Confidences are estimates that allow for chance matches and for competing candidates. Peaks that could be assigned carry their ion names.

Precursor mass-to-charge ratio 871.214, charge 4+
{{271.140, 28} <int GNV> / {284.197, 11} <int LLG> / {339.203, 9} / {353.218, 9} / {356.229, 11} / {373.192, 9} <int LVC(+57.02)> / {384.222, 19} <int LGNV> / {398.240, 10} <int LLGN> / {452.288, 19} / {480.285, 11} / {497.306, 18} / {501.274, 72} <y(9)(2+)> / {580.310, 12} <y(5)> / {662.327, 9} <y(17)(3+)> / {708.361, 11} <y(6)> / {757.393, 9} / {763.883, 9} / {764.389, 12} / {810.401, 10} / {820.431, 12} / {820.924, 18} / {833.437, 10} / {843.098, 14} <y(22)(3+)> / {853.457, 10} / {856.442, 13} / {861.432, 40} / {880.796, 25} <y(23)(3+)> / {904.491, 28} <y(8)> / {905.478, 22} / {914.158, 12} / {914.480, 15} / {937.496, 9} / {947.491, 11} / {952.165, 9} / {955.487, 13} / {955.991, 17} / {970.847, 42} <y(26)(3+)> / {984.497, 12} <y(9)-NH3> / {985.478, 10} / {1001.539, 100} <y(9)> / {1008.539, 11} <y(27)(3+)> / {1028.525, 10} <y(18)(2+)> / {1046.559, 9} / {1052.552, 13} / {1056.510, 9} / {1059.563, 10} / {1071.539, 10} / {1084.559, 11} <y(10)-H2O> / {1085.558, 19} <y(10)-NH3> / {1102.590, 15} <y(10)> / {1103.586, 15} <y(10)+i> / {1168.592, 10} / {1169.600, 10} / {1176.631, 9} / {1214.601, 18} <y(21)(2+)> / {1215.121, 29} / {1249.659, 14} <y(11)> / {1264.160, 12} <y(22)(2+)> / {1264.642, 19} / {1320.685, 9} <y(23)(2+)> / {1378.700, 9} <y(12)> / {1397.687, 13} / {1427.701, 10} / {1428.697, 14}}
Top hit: (+42.01)-FRLLGNVLVC(+57.02)VLAHHFGKEFTPPVQAAYQK
P(correct): 90%
Modified residues: acetylation on the N-terminus and carbamidomethylation on C10; Explained intensity: 52%; Source protein: Hemoglobin subunit beta (HBB, P68871); Position in protein: 104-133; Measured neutral mass: 3480.827 Da; Residues the ladder does not order: F1-L3, G5-V7, C10-L12, H14-K18, P23-V24, A26-K30

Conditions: The material is from Homo sapiens. Fragmented using HCD.